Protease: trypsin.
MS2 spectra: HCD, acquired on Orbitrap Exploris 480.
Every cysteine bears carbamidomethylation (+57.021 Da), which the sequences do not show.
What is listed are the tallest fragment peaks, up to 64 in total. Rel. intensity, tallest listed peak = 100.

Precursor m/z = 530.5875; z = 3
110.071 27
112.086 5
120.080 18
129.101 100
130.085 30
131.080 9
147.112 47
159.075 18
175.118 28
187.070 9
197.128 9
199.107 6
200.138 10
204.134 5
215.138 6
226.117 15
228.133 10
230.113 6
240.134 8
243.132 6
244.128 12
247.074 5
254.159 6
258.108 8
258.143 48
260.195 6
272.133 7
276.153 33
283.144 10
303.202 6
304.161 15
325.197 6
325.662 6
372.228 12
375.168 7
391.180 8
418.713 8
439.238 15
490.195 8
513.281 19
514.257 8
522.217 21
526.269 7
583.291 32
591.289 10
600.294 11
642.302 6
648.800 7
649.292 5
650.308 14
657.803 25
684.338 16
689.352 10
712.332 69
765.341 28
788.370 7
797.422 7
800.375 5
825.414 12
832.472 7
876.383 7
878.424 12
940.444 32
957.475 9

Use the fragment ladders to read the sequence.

Precursor m/z 530.5875 at 3+ works out to 1588.741 Da neutral mass.

We read the y series from the C-terminus, starting from water plus a proton (19.018):
y1 147.112: +128.094 = K
y2 276.153: +129.041 = E
y3 391.180: +115.027 = D
y4 522.217: +131.037 = M
y5 650.308: +128.091 = K
y6 765.341: +115.033 = D
y7 878.424: +113.083 = L/I
Whole peptide (MH+) minus the last y ion: 711.32 = a stretch that the mass alone does not identify

Stepping through the b ions from the N-terminus, beginning from a proton (1.007):
b2 254.159: +253.152 = a gap, perhaps P + R
b3 325.197: +71.038 = A
b4 439.238: +114.041 = N
b5 526.269: +87.031 = S
b6 583.291: +57.022 = G
b7 712.332: +129.041 = E
b8 825.414: +113.082 = L/I
b9 940.444: +115.030 = D

Putting the steps together: [253.152]ANSGELDKMDEK. This is not a full sequence. Mass does not tell L from I, so L stands for either.

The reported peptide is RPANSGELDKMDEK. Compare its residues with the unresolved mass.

253.152: RP, 253.154 by calculation
Its calculated mass is 1588.752 Da, and the precursor gives 1588.741.

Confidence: secure
Ion assignments:
112.086	Imm-R-NH3
129.101	y1-H2O
130.085	y1-NH3
147.112	y1
159.075	internal-GE-CO
187.070	internal-GE
215.138	internal-EL-CO
243.132	internal-EL
244.128	internal-DK
247.074	internal-MD
254.159	b2
258.143	y2-H2O
276.153	y2
283.144	b6-H2O++
325.197	b3
325.662	y5++
375.168	internal-DKM
391.180	y3
439.238	b4
490.195	internal-DKMD
522.217	y4
526.269	b5
583.291	b6
591.289	b11-H2O++
600.294	b11++
648.800	b12-H2O++
649.292	b12-NH3++
650.308	y5
657.803	b12++
684.338	a7
712.332	b7
765.341	y6
797.422	a8
825.414	b8
878.424	y7
940.444	b9